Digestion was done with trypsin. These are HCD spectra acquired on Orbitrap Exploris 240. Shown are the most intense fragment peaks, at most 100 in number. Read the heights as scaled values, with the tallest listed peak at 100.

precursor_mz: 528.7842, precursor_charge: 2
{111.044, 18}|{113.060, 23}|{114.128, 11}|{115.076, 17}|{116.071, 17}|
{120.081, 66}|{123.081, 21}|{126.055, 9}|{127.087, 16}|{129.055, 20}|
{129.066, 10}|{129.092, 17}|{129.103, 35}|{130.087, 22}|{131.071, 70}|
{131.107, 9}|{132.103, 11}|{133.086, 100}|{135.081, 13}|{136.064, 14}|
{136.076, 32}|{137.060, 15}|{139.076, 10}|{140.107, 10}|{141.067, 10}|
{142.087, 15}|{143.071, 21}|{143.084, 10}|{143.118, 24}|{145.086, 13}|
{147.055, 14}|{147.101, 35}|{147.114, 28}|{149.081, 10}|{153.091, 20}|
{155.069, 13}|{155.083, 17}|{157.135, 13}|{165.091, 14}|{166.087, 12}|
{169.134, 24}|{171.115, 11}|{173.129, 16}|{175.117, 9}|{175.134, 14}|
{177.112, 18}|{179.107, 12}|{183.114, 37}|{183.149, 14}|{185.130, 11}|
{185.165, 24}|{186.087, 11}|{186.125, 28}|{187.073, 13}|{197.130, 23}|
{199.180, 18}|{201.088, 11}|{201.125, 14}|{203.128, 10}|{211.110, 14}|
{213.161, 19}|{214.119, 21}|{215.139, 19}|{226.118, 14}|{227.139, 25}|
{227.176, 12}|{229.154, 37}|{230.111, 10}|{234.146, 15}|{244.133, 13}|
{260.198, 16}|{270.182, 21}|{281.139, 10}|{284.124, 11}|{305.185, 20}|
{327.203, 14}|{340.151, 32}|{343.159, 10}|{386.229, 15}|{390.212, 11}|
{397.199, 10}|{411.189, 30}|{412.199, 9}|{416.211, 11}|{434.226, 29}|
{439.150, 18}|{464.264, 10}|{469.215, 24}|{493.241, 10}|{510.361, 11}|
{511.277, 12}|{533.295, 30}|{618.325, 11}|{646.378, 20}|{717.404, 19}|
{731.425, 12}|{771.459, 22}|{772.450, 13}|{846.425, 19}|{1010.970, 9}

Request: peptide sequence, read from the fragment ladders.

For precursor m/z 528.7842 and charge 2+: neutral mass 1055.554 Da.

Take water plus a proton (19.018) as the start and read the y series from the C-terminus:
y1 147.114: +128.096 = K
y2 234.146: +87.032 = S
y3 305.185: +71.039 = A
y4 434.226: +129.041 = E
y5 533.295: +99.069 = V
y6 646.378: +113.083 = L/I
From the final y ion to the whole peptide (MH+): 410.18 = residues not identified by this step

The b series goes from the N-terminus, and its starting value is a proton (1.007):
b? 211.110: +210.103 = residues not identified by this step
b? 340.151: +129.041 = E
b? 411.189: +71.038 = A

These steps get as far as <210.103>EALVEASK, leaving the gaps open. Each L may be isoleucine.

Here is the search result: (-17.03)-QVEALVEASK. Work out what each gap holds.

210.103 = (-17.03)-QV (calculated 210.100)
Total: 1055.550 Da calculated, 1055.554 Da from the precursor.

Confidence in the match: 99%
Interpreted peaks: 147.114 y1 +K, 234.146 y2 +S, 305.185 y3 +A, 434.226 y4 +E, 533.295 y5 +V, 646.378 y6 +L, 211.110 b2 +(-17.03)-QV, 340.151 b3 +E, 411.189 b4 +A, 129.103 y1-H2O, 130.087 y1-NH3, 416.211 y4-H2O, 464.264 y9-H2O(2+), 183.114 a2